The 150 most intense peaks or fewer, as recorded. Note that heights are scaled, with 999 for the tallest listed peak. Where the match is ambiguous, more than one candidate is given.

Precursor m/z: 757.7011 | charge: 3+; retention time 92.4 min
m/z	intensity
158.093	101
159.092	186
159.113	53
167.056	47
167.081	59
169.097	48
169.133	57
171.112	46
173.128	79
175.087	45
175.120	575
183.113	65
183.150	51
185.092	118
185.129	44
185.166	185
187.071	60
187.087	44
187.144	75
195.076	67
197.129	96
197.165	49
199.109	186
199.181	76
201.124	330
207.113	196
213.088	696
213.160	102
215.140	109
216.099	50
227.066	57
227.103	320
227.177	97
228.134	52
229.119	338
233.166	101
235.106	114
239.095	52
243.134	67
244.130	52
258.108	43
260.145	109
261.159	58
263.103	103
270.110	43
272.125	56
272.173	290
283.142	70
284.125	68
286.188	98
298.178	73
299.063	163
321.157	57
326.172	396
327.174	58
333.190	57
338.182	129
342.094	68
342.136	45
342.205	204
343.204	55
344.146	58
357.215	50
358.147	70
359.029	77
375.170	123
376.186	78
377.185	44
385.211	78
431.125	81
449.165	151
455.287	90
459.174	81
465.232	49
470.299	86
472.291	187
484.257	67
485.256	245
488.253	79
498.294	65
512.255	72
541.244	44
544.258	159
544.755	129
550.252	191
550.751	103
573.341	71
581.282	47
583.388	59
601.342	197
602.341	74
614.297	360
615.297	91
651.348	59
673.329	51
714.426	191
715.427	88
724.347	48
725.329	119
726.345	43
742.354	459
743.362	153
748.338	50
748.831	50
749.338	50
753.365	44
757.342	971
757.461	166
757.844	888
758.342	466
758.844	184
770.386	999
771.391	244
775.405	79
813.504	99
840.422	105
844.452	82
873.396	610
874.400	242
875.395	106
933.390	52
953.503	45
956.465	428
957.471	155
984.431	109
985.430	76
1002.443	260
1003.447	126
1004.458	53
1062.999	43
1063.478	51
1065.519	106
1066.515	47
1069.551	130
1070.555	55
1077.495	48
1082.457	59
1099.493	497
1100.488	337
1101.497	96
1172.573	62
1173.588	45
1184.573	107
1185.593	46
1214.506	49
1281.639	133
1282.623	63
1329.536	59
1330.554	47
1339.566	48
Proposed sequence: MKDLLIVEDDPEMQEFYR
Posterior probability: 99%
Other candidates: none close
PTMs: none
Chemical formula: C100H155N23O33S2
Theoretical neutral mass: 2270.0599 Da
Mass error: +9.5 ppm
Protein: Response regulator SypE (cheY, Q1PYR1)
Position in protein: 1-18
Observed mass: 2270.081 Da
Order taken from the database: M1-K2
Fragment matches:
- y1+, 175.120
- y2+, 338.182
- y3+, 485.256
- y3++, 243.134
- y4+, 614.297
- y5+, 742.354
- y6+, 873.396
- y7+, 1002.443
- y8+, 1099.493
- y8++, 550.252
- y9+, 1214.506
- y10+, 1329.536
- b2+, 260.145
- b3+, 375.170
- b4+, 488.253
- b5+, 601.342
- b6+, 714.426
- b7+, 813.504
- b10+, 1172.573
- y1-NH3+, 158.093
- y2-NH3+, 321.157
- y5-H2O+, 724.347
- y5-NH3+, 725.329
- y7-H2O+, 984.431
- y8-NH3+, 1082.457
- y8-H2O++, 541.244
- b3-NH3+, 358.147
- internal-DLL, 342.205
- internal-VED, 344.146
- internal-KDL, 357.215
- internal-DLLI, 455.287
- internal-VEDD, 459.174
- internal-KDLL, 470.299
- y8++ M+1, 550.751
- b5+ M+1, 602.341
- y4+ M+1, 615.297
- b6+ M+1, 715.427
- y5+ M+1, 743.362
- y6+ M+1, 874.400
- y7-H2O+ M+1, 985.430
- y7+ M+1, 1003.447
- y7+ M+2, 1004.458
- y8+ M+1, 1100.488
- y8+ M+2, 1101.497

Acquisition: The study covers Candidatus Kuenenia stuttgartensis and Candidatus Brocadia sapporoensis. Digestion: trypsin. Which instrument and fragmentation? Q Exactive and HCD.